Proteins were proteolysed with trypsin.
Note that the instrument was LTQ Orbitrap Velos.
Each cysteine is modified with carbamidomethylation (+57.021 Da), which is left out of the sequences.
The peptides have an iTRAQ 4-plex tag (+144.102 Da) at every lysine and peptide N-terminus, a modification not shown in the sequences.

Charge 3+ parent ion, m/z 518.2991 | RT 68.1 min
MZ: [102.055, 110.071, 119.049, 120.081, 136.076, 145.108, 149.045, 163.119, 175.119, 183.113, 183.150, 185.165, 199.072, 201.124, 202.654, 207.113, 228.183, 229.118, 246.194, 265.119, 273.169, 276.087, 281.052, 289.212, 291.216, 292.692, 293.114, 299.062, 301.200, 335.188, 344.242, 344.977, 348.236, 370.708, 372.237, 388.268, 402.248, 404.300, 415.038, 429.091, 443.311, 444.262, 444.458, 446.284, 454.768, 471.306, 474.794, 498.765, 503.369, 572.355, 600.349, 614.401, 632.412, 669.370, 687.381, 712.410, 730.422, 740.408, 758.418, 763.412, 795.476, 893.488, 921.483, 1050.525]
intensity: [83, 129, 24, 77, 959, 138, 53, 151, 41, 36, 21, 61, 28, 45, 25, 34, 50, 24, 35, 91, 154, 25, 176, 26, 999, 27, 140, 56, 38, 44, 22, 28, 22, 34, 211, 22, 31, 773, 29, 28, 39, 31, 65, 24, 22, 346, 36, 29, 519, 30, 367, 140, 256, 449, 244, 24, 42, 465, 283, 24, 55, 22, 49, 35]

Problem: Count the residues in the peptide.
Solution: Peptide length = 11 residues.

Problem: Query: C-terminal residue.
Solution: It is lysine (K).

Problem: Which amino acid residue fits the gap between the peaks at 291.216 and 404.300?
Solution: The two peaks differ by 113.084; this matches leucine or isoleucine (L/I), residue mass 113.084.

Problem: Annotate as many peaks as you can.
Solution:
291.22 y1 +K
404.30 y2 +I
202.65 y2++
503.37 y3 +V
632.41 y4 +E
795.48 y5 +Y
273.17 b1 +Q
372.24 b2 +V
471.31 b3 +V
600.35 b4 +E
687.38 b5 +S
758.42 b6 +A
921.48 b7 +Y
1050.53 b8 +E
614.40 y4-H2O
669.37 b5-H2O
740.41 b6-H2O
344.24 a2
443.31 a3
572.36 a4
730.42 a6
893.49 a7
201.12 int(VE-CO)
229.12 int(VE)
265.12 int(YE-CO)
293.11 int(YE)
102.06 imm. E
136.08 imm. Y

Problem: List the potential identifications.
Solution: QVVESAYEVIK
Assignment confidence: 99%

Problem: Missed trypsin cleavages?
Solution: No, none.